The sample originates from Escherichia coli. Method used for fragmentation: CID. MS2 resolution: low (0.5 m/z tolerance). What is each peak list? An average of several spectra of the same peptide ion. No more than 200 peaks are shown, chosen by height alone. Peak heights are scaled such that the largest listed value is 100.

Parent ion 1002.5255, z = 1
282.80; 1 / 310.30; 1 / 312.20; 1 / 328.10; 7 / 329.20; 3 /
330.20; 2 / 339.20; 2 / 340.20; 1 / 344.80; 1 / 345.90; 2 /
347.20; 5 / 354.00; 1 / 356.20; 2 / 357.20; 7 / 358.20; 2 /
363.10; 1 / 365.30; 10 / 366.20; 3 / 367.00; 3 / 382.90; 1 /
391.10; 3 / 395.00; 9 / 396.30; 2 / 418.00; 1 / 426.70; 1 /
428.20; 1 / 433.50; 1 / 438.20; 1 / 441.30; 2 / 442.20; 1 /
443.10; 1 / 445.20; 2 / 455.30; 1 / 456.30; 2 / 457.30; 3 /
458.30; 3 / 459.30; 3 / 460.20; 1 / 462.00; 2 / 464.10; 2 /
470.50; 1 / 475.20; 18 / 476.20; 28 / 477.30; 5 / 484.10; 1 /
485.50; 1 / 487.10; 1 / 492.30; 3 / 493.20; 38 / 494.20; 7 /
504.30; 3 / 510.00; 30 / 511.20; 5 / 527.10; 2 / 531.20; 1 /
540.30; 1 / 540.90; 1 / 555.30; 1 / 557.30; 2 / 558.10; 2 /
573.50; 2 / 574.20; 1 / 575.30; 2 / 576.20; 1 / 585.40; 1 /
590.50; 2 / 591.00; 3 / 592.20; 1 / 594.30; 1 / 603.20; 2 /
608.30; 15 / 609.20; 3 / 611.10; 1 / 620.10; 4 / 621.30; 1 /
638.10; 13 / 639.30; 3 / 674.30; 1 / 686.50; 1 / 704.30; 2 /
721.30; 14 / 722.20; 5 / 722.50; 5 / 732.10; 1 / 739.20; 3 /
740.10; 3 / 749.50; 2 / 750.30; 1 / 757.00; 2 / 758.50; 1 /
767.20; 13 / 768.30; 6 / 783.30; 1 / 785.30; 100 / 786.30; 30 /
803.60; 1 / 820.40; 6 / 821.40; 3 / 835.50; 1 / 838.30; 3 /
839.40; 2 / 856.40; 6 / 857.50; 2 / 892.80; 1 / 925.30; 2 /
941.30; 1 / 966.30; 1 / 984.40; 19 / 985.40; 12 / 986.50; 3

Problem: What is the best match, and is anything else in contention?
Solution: Q[-17.0265]AVLDQFAK
Confidence: 0.99

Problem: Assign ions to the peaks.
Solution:
785.30,b7
493.20,y4
786.30,b7 M+1
510.00,b5
476.20,y4-NH3
984.40,p-H2O
608.30,y5
721.30,y6
638.10,b6
767.20,b7-H2O
365.30,y3
395.00,b4
494.20,y4 M+1
768.30,b7-H2O M+1
477.30,y4-NH3 M+1
722.20,y6 M+1
609.20,y5 M+1
366.20,y3 M+1